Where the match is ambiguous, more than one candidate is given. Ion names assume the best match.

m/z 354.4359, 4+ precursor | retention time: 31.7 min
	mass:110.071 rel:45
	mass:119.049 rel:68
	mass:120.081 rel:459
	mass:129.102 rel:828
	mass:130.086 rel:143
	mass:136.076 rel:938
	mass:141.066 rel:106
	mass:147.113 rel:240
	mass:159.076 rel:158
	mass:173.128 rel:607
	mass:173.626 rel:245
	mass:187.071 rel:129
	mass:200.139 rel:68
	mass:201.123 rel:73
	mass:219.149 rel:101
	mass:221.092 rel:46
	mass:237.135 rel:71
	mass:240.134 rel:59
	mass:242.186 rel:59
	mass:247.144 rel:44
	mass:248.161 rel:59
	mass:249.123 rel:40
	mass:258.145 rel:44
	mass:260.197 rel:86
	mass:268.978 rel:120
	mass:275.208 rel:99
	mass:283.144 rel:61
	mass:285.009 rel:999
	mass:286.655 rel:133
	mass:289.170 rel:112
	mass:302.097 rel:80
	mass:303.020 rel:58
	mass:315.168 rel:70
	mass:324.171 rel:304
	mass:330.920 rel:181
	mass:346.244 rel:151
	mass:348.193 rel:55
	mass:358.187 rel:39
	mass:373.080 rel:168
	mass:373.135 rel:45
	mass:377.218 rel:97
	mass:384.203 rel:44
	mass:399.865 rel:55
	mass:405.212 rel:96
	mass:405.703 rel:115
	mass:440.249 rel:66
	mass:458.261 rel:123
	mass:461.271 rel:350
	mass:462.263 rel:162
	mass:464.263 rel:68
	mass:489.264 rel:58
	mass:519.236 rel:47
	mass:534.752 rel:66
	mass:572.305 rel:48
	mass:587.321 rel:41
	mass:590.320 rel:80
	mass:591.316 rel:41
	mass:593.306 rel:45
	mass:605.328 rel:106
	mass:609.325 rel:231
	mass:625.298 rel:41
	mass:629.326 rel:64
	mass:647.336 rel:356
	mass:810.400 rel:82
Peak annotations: 147.11 [y1], 275.21 [y2], 346.24 [y3], 173.63 [y3(2+)], 461.27 [y4], 647.34 [y6], 324.17 [y6(2+)], 810.40 [y7], 405.70 [y7(2+)], 201.12 [b2], 458.26 [b4], 605.33 [b5], 129.10 [y1-H2O], 130.09 [y1-NH3], 572.31 [y5-H2O], 286.66 [y5-H2O(2+)], 629.33 [y6-H2O], 315.17 [y6-H2O(2+)], 534.75 [y9-H2O(2+)], 440.25 [b4-H2O], 587.32 [b5-H2O], 173.13 [a2], 159.08 [int. GE-CO], 187.07 [int. GE], 200.14 [int. AK], 221.09 [int. YG], 240.13 [int. KE-H2O], 242.19 [int. LK], 258.15 [int. KE], 302.10 [int. GED], 373.14 [int. GEDA], 405.21 [int. KEF], 120.08 [immonium F], 136.08 [immonium Y]
Interpretation: SLKEFYGEDAKK (0.99)
Calculated monoisotopic mass: 1413.7140 Da; Share of listed intensity explained: 66%; Cleavages seen: 8 of 11; Neutral mass: 1413.714 Da; Order not shown by the fragments: S1-L2, K3-E4, G7-E8

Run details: The biological source of the sample is Homo sapiens. Enzyme: trypsin. Fragmentation was done with HCD.